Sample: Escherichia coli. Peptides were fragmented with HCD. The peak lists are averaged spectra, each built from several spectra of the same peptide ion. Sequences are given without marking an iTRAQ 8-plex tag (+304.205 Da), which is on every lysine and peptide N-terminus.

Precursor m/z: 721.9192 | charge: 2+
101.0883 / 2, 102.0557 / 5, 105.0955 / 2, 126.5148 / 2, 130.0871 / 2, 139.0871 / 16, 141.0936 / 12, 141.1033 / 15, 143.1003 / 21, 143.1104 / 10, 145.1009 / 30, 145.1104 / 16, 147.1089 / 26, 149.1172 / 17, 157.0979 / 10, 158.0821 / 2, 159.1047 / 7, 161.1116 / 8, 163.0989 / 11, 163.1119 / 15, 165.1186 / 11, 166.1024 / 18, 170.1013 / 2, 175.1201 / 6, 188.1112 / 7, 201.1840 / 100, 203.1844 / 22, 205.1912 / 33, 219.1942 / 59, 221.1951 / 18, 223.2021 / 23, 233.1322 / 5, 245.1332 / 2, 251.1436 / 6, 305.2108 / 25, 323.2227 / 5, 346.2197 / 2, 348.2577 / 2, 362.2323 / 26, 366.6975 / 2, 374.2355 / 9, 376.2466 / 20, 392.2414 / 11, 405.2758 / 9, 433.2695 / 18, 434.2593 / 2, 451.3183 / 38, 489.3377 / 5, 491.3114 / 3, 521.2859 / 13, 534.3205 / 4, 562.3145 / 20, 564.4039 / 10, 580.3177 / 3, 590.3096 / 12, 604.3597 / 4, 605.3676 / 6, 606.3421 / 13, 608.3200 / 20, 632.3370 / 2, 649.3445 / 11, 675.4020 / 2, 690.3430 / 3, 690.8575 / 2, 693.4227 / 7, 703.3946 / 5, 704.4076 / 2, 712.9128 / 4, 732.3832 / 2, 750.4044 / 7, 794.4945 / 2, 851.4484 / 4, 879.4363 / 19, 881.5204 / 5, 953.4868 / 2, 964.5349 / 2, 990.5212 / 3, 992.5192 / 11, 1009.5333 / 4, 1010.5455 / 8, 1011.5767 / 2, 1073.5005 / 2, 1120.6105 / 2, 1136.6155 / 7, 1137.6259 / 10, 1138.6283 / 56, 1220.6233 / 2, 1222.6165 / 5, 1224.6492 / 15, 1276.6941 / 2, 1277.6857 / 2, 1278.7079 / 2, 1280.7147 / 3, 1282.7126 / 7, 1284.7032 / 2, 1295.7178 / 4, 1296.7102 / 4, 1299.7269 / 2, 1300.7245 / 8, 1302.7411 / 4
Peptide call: GAESTELK [confident, 99%]
PTMs: only the fixed ones
Backbone bonds with an ion: 7 of 7
From protein: D-mannonate oxidoreductase (uxuB, P39160)
Taxon: Escherichia coli
Ions assigned:
ion	m/z
y1	451.3183
y2	564.4039
y4	794.4945
y5	881.5204
y6	1010.5455
b1	362.2323
b2	433.2695
b3	562.3145
b4	649.3445
b5	750.4044
b6	879.4363
b7	992.5192
b5-H2O	732.3832
a2	405.2758
a3	534.3205
a6	851.4484
a7	964.5349
precursor-H2O++	712.9128
imm(E)	102.0557
whole tag	305.2108